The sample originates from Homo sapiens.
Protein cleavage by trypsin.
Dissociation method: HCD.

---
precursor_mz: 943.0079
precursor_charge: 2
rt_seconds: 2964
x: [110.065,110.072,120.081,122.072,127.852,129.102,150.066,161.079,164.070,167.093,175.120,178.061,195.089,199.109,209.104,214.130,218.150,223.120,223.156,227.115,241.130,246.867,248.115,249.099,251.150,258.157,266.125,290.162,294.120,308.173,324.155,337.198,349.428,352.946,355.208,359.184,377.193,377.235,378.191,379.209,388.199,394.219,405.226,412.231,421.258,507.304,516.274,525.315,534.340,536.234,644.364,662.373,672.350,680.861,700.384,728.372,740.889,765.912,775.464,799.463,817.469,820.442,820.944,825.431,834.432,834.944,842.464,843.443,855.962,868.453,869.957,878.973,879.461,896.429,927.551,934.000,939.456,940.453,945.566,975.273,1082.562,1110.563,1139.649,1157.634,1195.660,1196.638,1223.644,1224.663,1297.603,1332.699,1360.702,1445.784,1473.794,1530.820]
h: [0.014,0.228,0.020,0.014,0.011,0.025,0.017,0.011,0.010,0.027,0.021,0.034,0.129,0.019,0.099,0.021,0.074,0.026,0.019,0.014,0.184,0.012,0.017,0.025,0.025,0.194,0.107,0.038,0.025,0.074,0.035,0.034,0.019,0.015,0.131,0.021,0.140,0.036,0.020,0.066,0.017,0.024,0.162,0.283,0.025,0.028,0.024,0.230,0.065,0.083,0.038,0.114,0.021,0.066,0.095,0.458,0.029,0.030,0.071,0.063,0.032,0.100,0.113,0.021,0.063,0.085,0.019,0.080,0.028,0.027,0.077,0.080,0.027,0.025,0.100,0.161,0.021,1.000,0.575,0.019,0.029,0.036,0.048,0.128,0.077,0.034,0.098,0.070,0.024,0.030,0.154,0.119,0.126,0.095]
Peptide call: TRFPPEPN(deam)GILHIGHAK
Estimated confidence: firm
Theoretical neutral mass: 1884.0006 Da; Precursor error: +0.3 ppm; Backbone bonds with an ion: 12 of 16; Taxon: Homo sapiens; Order not shown by the fragments: T1-R2, P4-E6, G9-I10
Annotated peaks: 218.150 (y2), 355.208 (y3), 412.231 (y4), 525.315 (y5), 662.373 (y6), 775.464 (y7), 945.566 (y9), 1157.634 (y11), 740.889 (y14²⁺), 258.157 (b2), 405.226 (b3), 728.372 (b6), 825.431 (b7), 940.453 (b8), 1110.563 (b10), 1223.644 (b11), 1360.702 (b12), 680.861 (b12²⁺), 1473.794 (b13), 1530.820 (b14), 765.912 (b14²⁺), 834.432 (b15²⁺), 869.957 (b16²⁺), 129.102 (y1-H2O), 337.198 (y3-H2O), 394.219 (y4-H2O), 241.130 (b2-NH3), 388.199 (b3-NH3), 672.350 (b12-NH3²⁺), 377.235 (a3), 700.384 (a6), 1082.562 (a10), 1445.784 (a13), 934.000 (precursor-H2O²⁺), 167.093 (internal-GH-CO), 195.089 (internal-GH), 209.104 (internal-HA), 223.156 (internal-LH-CO), 251.150 (internal-LH), 266.125 (internal-GHA), 308.173 (internal-HIG), 324.155 (internal-PPE), 379.209 (internal-IGHA), 421.258 (internal-GILH), 536.234 (internal-PPEPN(deam)), 110.072 (imm H), 120.081 (imm F)